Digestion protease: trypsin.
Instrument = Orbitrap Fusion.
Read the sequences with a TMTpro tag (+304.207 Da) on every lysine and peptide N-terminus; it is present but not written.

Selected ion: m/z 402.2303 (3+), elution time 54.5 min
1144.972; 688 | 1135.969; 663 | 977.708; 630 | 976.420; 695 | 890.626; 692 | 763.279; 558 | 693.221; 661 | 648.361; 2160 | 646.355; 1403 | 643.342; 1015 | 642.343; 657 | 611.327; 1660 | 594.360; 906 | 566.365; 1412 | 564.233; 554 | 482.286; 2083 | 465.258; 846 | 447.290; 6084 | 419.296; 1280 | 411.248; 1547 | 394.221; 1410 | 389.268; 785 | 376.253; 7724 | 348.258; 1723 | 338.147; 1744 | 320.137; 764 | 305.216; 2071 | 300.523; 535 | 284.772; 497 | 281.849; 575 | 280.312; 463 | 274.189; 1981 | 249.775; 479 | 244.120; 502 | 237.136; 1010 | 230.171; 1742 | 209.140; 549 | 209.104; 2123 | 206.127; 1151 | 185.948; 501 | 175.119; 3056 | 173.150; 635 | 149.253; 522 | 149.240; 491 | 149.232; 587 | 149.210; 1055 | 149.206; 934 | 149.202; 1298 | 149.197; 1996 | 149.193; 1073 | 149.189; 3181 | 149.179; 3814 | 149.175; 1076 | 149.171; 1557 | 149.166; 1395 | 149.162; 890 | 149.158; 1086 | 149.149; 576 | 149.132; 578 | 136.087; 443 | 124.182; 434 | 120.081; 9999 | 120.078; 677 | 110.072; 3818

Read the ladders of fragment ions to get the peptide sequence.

Precursor m/z 402.2303 at 3+ works out to 1203.669 Da neutral mass.

The y ladder begins at 19.018 (water plus a proton) and is read from the C-terminus:
y1 175.119: +156.101 = R
y2 274.189: +99.070 = V
y3 411.248: +137.059 = H
y4 482.286: +71.038 = A
y5 611.327: +129.041 = E
From the final y ion to the full peptide (MH+): 593.35 = an unread stretch

b series, reading in from the N-terminus, initial value a proton (1.007):
b1 376.253: +375.246 = A with the terminal +304.21
b2 447.290: +71.037 = A
b3 594.360: +147.070 = F

The match is the peptide AAFEAHVR. Its calculated mass is 1203.668 Da.

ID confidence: high
Interpreted peaks: 110.072 -> immonium H; 120.081 -> immonium F; 175.119 -> y1; 206.127 -> y3^2; 209.104 -> AH internal; 209.140 -> HV-28 internal; 237.136 -> HV internal; 274.189 -> y2; 305.216 -> intact tag; 320.137 -> EAH-18 internal; 338.147 -> EAH internal; 348.258 -> a1; 376.253 -> b1; 394.221 -> y3-17; 411.248 -> y3; 419.296 -> a2; 447.290 -> b2; 465.258 -> y4-17; 482.286 -> y4; 566.365 -> a3; 594.360 -> b3; 611.327 -> y5